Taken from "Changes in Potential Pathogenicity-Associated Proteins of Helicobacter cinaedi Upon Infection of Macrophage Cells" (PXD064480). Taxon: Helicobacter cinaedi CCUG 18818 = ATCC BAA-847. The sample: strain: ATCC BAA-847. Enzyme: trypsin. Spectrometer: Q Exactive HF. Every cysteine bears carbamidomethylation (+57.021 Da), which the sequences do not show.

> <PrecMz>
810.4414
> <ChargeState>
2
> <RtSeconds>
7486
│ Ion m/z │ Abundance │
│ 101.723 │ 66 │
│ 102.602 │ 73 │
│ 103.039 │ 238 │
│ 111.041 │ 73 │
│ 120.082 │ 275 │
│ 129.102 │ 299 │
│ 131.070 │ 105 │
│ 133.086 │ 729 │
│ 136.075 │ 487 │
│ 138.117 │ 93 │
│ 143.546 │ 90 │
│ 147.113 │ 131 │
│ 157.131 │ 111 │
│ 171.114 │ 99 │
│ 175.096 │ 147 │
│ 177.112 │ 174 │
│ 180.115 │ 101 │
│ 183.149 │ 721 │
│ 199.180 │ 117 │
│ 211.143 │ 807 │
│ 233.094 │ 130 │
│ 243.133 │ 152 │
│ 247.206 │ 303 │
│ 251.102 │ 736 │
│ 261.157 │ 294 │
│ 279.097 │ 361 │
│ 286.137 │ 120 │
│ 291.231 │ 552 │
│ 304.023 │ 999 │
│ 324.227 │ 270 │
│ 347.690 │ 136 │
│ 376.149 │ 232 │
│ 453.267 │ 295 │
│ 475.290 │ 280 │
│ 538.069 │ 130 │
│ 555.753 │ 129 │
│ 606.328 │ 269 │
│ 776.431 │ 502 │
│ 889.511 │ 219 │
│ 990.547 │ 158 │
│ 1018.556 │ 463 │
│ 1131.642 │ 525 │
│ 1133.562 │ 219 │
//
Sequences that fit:
- DYPLIEIGIMTLNK [0.99]
Modified residues: none; Chemical formula: C74H122N16O22S; Precursor mass error: +2.6 ppm; Protein: Catalase (katA, A0AAI8ML34); Location: 286-299; Species: Helicobacter cinaedi; Order taken from the database: D1-Y2, G8-I9, T11-L12
Ions assigned: 129.102 y1-H2O, 136.075 immonium Y, 147.113 y1, 251.102 a2, 261.157 y2, 279.097 b2, 324.227 internal PLI, 376.149 b3, 453.267 internal PLIE, 475.290 y4, 606.328 y5, 776.431 y7, 889.511 y8, 1018.556 y9, 1131.642 y10